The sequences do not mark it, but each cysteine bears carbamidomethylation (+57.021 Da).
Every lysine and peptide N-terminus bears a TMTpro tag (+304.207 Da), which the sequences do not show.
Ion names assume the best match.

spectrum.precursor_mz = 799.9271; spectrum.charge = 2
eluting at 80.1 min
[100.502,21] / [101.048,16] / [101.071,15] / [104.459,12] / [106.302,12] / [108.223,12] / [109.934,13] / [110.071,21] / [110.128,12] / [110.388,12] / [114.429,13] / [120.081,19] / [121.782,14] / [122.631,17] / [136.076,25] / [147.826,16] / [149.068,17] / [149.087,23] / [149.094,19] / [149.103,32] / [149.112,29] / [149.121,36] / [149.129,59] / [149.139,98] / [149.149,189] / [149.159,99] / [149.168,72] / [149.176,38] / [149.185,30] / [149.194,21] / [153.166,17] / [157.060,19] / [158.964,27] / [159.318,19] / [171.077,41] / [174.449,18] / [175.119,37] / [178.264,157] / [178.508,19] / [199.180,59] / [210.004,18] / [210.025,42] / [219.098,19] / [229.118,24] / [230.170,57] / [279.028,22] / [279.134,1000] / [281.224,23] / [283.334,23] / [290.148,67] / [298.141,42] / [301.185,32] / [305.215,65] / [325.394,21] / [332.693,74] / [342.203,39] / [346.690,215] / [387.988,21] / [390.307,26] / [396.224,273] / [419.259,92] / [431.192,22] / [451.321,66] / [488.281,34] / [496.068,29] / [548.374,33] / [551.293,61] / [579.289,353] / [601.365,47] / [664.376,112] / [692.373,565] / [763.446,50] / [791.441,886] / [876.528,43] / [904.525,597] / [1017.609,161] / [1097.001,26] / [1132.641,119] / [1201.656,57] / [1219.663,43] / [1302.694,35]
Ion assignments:
m/z 136.076: imm. Y
m/z 229.118: internal-ID
m/z 279.134: y2+
m/z 305.215: whole tag
m/z 342.203: internal-LID
m/z 419.259: b1+
m/z 551.293: a2+
m/z 579.289: b2+
m/z 664.376: a3+
m/z 692.373: b3+
m/z 763.446: a4+
m/z 791.441: b4+
m/z 876.528: a5+
m/z 904.525: b5+
m/z 1017.609: b6+
m/z 1132.641: b7+
m/z 1201.656: b8-H2O+
m/z 1219.663: b8+
Rank 1: NCIVLIDSTPY
Estimated probability: 99%
Alternative assignments: none
Mass error: +3.1 ppm; Matched intensity: 62%; Source protein: Small ribosomal subunit protein eS8 (Rps8, P62242); Protein positions: 99-109; Taxon: Mus musculus; Neutral mass: 1597.840 Da; Specificity: one end was not made by the enzyme; Order taken from the database: P10-Y11

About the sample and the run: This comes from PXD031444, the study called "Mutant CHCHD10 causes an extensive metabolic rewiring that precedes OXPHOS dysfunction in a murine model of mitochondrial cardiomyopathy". Organism: Mus musculus. The sample: material: heart. Proteolysis was carried out with trypsin. MS2 spectra: HCD, acquired on Orbitrap Fusion Lumos.